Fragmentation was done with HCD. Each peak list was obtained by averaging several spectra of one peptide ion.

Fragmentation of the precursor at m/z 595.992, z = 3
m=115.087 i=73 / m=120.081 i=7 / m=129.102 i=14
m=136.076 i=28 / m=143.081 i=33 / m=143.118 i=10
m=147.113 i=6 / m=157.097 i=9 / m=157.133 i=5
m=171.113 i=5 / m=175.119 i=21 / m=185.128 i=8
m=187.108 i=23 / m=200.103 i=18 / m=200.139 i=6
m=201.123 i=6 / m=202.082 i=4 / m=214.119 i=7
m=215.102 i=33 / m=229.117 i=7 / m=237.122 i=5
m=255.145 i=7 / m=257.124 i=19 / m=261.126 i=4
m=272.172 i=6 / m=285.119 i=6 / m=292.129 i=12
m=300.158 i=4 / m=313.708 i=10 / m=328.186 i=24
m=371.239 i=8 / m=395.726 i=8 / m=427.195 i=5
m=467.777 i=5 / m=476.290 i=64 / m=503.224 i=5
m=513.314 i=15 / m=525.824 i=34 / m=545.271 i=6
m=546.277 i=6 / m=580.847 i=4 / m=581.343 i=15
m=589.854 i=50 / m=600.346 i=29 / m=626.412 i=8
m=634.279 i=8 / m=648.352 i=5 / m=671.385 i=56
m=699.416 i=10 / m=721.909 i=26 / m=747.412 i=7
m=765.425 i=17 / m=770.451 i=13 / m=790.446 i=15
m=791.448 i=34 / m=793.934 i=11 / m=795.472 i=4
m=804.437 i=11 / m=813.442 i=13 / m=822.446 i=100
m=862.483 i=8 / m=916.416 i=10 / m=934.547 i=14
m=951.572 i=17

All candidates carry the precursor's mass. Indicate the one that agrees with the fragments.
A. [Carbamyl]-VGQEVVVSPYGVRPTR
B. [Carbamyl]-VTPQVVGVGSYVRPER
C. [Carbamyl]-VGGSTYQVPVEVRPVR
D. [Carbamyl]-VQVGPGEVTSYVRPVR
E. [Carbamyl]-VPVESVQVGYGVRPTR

Answer: C, [Carbamyl]-VGGSTYQVPVEVRPVR.

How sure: near certain
What each peak is: 822.446 is y(15) 2+, 115.087 is a(1), 476.290 is y(8) 2+, 671.385 is y(11) 2+, 589.854 is y(10) 2+, 525.824 is y(9) 2+, 143.081 is b(1), 136.076 is Imm-Y, 721.909 is y(12) 2+, 328.186 is internal VEV, 175.119 is y(1), 257.124 is b(3), 200.103 is b(2), 765.425 is y(13) 2+, 951.572 is y(8), 581.343 is y(10)-NH3 2+, 934.547 is y(8)-NH3, 813.442 is y(15)-H2O 2+, 292.129 is internal YQ, 793.934 is y(14) 2+, 313.708 is y(5) 2+, 371.239 is y(3), 626.412 is y(5), 229.117 is internal VE, 201.123 is internal VE-CO, 427.195 is b(5)-H2O, 467.777 is y(8)-NH3 2+, 202.082 is internal GGS, 580.847 is y(10)-H2O 2+